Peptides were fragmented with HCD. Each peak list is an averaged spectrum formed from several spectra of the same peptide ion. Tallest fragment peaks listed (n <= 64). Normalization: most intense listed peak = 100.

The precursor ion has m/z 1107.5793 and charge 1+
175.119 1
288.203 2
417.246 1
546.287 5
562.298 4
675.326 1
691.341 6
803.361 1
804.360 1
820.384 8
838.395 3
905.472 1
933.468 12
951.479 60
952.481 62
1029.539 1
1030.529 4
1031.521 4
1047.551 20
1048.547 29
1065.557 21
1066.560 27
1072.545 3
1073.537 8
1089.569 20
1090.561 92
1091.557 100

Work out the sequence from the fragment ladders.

The precursor m/z of 1107.5793 at charge 1+ translates to a neutral mass of 1106.572 Da.

The y ladder begins at 19.018 (water plus a proton) and is read from the C-terminus:
y1 175.119: +156.101 = R
y2 288.203: +113.084 = L/I
y3 417.246: +129.043 = E
y4 546.287: +129.041 = E
y5 675.326: +129.039 = E
y6 838.395: +163.069 = Y
y7 951.479: +113.084 = L/I
How far from the last y ion to MH+? 156.10 = R

Reading the b ions from the N-terminus, with a proton (1.007) as the start:
b ion 562.298: +561.291 = an unassigned stretch
b ion 691.341: +129.043 = E
b ion 820.384: +129.043 = E
b ion 933.468: +113.084 = L/I
Subtracting water and the last b ion from MH+: 156.10 = R

Matched peptide: RLYEEEIR. Calculated mass: 1106.572 Da. The masses do not tell L from I, so that choice is not read from the ladders.

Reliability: near certain
Annotation:
y1 175.119
y2 288.203
y3 417.246
y4 546.287
b4 562.298
y5 675.326
b5 691.341
b6-NH3 803.361
b6 820.384
y6 838.395
a7 905.472
b7 933.468
y7 951.479
y7 M+1 952.481
precursor-H2O 1089.569
precursor-NH3 1090.561
precursor-NH3 M+1 1091.557